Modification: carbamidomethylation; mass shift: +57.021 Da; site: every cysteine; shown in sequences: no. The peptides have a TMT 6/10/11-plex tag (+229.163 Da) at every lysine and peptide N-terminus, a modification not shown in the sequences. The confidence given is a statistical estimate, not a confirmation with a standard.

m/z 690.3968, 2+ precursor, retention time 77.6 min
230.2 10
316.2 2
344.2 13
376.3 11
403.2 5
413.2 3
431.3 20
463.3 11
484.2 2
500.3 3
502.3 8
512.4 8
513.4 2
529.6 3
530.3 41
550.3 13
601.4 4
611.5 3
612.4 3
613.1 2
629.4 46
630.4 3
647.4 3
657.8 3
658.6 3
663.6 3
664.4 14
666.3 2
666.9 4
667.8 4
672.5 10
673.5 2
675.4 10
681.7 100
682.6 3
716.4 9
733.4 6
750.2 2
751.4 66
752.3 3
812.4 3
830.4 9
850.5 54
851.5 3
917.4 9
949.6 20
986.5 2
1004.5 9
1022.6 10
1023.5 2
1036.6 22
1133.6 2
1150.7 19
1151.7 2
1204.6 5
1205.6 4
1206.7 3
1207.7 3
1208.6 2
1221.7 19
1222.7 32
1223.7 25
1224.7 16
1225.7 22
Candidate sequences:
1. NSVVSNSSK - almost certain
Modified residues: only the fixed ones | Elemental formula: C52[13C]8H104N14[15N]2O20 | Precursor error: -2.3 ppm | Matched intensity: 69% | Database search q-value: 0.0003 | Measured neutral mass: 1378.779 Da | Peptide ends: one end was not made by the enzyme
Fragment ions:
a1	316.2
b1	344.2
y1	376.3
a2	403.2
b2-H2O	413.2
b2	431.3
y2	463.3
a3	502.3
b3-H2O	512.4
b3	530.3
y3	550.3
a4	601.4
b4-H2O	611.5
b4	629.4
b4+i	630.4
y4-NH3	647.4
y4	664.4
precursor-H2O^2	681.7
b5	716.4
y5-H2O	733.4
y5	751.4
y5+i	752.3
b6-H2O	812.4
b6	830.4
y6	850.5
y6+i	851.5
b7	917.4
y7	949.6
b8-H2O	986.5
b8	1004.5
y8	1036.6

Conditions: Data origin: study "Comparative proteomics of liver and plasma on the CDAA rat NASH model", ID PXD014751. Taxon: Rattus norvegicus. The sample: strain: Han Wistar (RjHan:WI); time: 12 weeks on diet; diet: CDAA and CSAA animals mixed in one TMT plex. Enzyme used for proteolysis: trypsin. The instrument was Orbitrap Fusion Lumos, and the fragmentation method was CID. Fragment masses are of low resolution, good to about 0.5 m/z.